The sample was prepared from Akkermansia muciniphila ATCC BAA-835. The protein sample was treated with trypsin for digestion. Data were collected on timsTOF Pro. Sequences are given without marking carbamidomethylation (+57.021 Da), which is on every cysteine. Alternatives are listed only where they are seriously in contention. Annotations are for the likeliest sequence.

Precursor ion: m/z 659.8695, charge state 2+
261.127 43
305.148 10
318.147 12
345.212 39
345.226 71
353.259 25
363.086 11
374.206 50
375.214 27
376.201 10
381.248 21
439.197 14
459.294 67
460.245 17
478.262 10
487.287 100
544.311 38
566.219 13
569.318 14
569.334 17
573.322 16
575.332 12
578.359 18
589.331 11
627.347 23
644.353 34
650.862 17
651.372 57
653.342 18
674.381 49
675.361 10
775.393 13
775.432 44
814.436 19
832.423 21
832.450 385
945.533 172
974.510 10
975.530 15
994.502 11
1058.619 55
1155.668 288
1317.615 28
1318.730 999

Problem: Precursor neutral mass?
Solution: The neutral mass is 1317.724 Da, from (m/z − 1.00728) × 2.

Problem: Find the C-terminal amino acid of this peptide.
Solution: Arginine (R)

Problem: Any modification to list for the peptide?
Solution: Modifications to report: none.

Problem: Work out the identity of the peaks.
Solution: y3 +LGR = 345.226; y4 +D = 460.245; y6 +TL = 674.381; y7 +T = 775.432; y8 +G = 832.450; y9 +L = 945.533; y10 +L = 1058.619; y11 +P = 1155.668; b2 +YP = 261.127; b3 +L = 374.206; b4 +L = 487.287; b5 +G = 544.311; b9 = 974.510; y8-18 = 814.436; y11-18(2+) = 569.334; b6-18 = 627.347; a4 = 459.294; precursor-18(2+) = 650.862; precursor = 1318.730; internal-PLLG = 381.248

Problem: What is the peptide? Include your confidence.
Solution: YPLLGTTLDLGR (prob. 0.99)

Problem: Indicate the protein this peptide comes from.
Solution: Uncharacterized protein (Amuc_1828, B2UN35), residues 815 to 826.

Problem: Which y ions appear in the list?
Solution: y3, y4, y6, y7, y8, y9, y10 and y11.

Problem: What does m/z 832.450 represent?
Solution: The peak at m/z 832.450 comes from y8, that is, the last 8 residues (GTTLDLGR), charge 1+.

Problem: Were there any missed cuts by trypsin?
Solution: Zero missed sites.